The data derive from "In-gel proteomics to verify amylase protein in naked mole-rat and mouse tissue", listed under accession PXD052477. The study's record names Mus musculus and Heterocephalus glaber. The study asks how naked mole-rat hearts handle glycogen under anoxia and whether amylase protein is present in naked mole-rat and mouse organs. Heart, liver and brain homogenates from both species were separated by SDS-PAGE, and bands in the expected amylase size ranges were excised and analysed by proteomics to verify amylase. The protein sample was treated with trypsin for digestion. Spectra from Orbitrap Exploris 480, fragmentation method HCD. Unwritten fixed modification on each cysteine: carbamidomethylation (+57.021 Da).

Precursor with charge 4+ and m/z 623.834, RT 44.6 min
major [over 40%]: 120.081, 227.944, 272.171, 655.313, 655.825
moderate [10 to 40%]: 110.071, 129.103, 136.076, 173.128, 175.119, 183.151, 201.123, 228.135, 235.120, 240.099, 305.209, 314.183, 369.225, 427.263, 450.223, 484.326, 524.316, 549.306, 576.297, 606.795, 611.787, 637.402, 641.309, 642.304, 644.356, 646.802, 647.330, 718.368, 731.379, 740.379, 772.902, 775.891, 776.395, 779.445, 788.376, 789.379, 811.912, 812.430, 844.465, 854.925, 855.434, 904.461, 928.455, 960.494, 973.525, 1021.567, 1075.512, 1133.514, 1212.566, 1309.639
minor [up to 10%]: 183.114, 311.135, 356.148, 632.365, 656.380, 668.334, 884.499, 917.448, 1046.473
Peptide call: GQKIPIFSAAGLPHN[Deamidated]EIAAQICR
Confidence: very strong, 98%
Intensity explained: 48%; Bonds covered: 16 of 22; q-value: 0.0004; Stretches of unproven order: Q2-K3, S8-A9, G11-L12, E16-I17, Q20-C22
Peak assignments: 110.07: imm H, 120.08: imm F, 175.12: y1, 235.12: internal PH, 314.18: b3, 427.26: b4, 524.32: b5, 576.30: y4, 606.80: y10++, 632.37: b13-NH3++, 637.40: b6, 646.80: y11-NH3++, 647.33: y5, 655.31: y11++, 718.37: y6, 731.38: y13-H2O++, 740.38: y13++, 775.89: y14++, 776.40: y14++ isotope, 812.43: y22+++, 854.93: y16++, 855.43: y16++ isotope, 928.46: y17++, 960.49: y8, 1075.51: y9, 1212.57: y10, 1309.64: y11